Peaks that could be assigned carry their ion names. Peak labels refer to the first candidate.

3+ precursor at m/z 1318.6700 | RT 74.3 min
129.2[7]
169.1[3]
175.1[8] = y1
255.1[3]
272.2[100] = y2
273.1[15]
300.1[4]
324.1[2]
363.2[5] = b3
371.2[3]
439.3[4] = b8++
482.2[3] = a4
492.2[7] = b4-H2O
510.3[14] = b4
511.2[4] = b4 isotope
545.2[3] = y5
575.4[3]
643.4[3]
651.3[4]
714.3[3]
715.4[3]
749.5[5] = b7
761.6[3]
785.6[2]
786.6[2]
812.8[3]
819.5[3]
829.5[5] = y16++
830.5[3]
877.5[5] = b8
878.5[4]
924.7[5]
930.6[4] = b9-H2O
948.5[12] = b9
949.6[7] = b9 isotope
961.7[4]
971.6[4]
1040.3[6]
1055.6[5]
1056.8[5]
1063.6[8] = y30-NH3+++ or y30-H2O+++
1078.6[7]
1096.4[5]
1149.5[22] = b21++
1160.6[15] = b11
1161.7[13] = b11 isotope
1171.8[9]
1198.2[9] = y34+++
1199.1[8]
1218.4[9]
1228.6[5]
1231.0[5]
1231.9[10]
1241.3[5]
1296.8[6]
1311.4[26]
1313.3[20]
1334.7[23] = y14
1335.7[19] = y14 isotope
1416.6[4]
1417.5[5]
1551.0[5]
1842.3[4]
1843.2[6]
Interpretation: FSKFPAAQAPDPNEIPKIETDHWPGPPSLAAVGTDPR (90%)
Modified residues: none
Chemical formula: C180H269N47O54
Monoisotopic mass: 3952.9748 Da
Error: +3.4 ppm
Intensity explained: 55%
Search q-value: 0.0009
Source protein: Actin-binding LIM protein 1 (Ablim1, Q8K4G5)
Protein positions: 631-667
Measured neutral mass: 3952.988 Da
Order not fixed by the main ion series: F1-K3, P5-A7, P10-D11, P12-D21, H22-W23, P24-V32, G33-D35

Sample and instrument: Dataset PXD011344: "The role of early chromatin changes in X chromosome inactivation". Sample organism: Mus musculus. Experimental condition: strain: TX1072 female embryonic stem cell line or derived clone; material: embryonic stem cell nuclear extract; extract: anti-FLAG immunoprecipitation, on-bead digest. Digestion: trypsin. The peptide ions were fragmented by HCD; the mass spectrometer was Orbitrap Fusion. Low-resolution MS/MS; allow 0.5 m/z on fragment masses.